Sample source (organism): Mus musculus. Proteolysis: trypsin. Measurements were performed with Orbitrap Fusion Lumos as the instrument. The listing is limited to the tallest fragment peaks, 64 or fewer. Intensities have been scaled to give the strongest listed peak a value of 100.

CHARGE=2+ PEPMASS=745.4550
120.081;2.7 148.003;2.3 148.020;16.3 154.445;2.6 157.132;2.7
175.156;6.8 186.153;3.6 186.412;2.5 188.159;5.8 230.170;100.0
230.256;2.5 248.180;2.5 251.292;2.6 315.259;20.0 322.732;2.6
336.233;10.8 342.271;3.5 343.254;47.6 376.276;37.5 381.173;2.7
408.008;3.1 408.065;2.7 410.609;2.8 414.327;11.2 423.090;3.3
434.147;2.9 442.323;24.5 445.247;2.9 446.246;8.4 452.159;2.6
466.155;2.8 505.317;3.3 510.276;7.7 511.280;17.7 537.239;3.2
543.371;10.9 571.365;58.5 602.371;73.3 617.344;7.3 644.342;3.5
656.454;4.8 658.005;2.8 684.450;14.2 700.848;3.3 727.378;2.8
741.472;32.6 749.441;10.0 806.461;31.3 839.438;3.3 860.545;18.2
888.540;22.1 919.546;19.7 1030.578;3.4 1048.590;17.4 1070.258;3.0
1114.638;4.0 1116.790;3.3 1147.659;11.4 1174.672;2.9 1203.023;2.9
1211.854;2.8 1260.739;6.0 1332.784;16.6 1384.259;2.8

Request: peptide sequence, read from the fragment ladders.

A precursor at m/z 745.4550 with charge 2+ means a neutral mass of 1488.895 Da.

y-ion series, C-terminus onward, starting at 19.018 (water plus a proton):
y1 376.276: +357.258 = K(+229.16)
y2 505.317: +129.041 = E
y3 602.371: +97.054 = P
y4 749.441: +147.070 = F
y5 806.461: +57.020 = G
y6 919.546: +113.085 = L/I
y7 1048.590: +129.044 = E
y8 1147.659: +99.069 = V
Going from the last y ion to the whole peptide (MH+): 342.24 = L/I with the terminal +229.16

We read the b series from the N-terminus, starting from a proton (1.007):
b1 343.254: +342.247 = L/I with the terminal +229.16
b2 442.323: +99.069 = V
b3 571.365: +129.042 = E
b4 684.450: +113.085 = L/I
b5 741.472: +57.022 = G
b6 888.540: +147.068 = F
b8 1114.638: +226.098 = a gap that could be E + P
Remaining mass between the last b ion and MH+ - H2O: 357.25 = K(+229.16)

Matched peptide: (+229.16)-LVEIGFPEK(+229.16). Calculated mass: 1488.896 Da. Note that the steps do not separate L from I.

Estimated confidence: very high
Marked peaks: y1+ = 376.28, y2+ = 505.32, y3+ = 602.37, y4+ = 749.44, y5+ = 806.46, y6+ = 919.55, y7+ = 1048.59, y8+ = 1147.66, b1+ = 343.25, b2+ = 442.32, b3+ = 571.37, b4+ = 684.45, b5+ = 741.47, b6+ = 888.54, b8+ = 1114.64, y7-H2O+ = 1030.58, a1+ = 315.26, a2+ = 414.33, a3+ = 543.37, a4+ = 656.45, a6+ = 860.55, Imm-F = 120.08, tag ion = 230.17